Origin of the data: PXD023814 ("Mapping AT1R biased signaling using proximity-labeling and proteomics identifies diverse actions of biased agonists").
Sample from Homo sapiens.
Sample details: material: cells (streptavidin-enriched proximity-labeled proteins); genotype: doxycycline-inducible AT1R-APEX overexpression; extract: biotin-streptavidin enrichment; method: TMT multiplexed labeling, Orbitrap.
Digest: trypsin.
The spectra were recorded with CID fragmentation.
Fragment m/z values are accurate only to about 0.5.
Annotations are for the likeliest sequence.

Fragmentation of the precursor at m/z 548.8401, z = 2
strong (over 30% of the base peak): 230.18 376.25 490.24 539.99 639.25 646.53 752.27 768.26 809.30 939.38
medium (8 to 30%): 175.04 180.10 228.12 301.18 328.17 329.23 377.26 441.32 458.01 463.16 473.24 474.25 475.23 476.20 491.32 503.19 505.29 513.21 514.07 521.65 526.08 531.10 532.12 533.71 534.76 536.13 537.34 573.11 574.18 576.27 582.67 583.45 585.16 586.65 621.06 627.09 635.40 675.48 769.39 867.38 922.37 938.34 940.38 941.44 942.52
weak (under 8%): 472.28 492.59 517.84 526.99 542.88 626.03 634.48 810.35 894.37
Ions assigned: {"175.04": "y1+", "301.18": "a1+", "329.23": "b1+", "458.01": "y4+ or b2-H2O+", "476.20": "b2+", "539.99": "p-H2O++", "639.25": "b3+", "752.27": "b4+", "768.26": "y6+", "769.39": "y6+ iso1", "809.30": "b5+", "810.35": "b5+ iso1", "894.37": "a6+", "922.37": "b6+"}
Peptide call: (tmt)-VFYIGLR
Match confidence: 99%
Modified residues: a TMT 6/10/11-plex tag on the N-terminus; Formula: C51[13C]4H86N11[15N]O11; Theoretical neutral mass: 1095.6644 Da; Mass error: +1.2 ppm; Explained intensity: 30%; Protein match: PITH domain-containing protein 1 (PITHD1, Q9GZP4); Location: 167-173; Organism: Homo sapiens; Measured neutral mass: 1095.666 Da; Order not fixed by the main ion series: none